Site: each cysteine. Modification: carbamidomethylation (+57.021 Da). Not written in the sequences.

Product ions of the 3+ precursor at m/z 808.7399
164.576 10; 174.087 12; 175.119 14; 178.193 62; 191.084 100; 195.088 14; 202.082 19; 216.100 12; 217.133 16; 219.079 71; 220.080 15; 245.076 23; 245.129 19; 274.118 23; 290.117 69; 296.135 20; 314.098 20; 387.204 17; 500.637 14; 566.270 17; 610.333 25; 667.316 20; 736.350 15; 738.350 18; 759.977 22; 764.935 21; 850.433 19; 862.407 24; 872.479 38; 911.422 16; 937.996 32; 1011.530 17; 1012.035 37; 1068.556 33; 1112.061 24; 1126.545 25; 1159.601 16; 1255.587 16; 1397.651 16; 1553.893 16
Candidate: NSSNFMNTTNFQSLRPLPSIR
How sure: 0.90
PTMs: none
Formula: C104H166N32O33S
Monoisotopic mass: 2423.2016 Da
Share of listed intensity explained: 26%
Protein: Intermembrane lipid transfer protein VPS13B (VPS13B, Q7Z7G8)
Organism: Homo sapiens
Order not shown by the fragments: N1-S2, N7-T8, T9-I20
Matched peaks: 175.119 is y1 | 764.935 is y13^2 | 872.479 is y15^2 | 937.996 is y16^2 | 1011.530 is y17^2 | 1068.556 is y18^2 | 1112.061 is y19^2 | 202.082 is b2 | 911.422 is b16-H2O^2 | 174.087 is a2 | 1012.035 is y17^2 13C

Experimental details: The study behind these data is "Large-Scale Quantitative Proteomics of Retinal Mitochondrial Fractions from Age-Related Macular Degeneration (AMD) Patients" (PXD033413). The sample is from Homo sapiens. Recorded for this sample: material: retinal pigment epithelium, organelle-enriched fraction; clinical group: early AMD (Minnesota Grading System stage 2). Proteins were proteolysed with trypsin. Spectra from Orbitrap Fusion Lumos.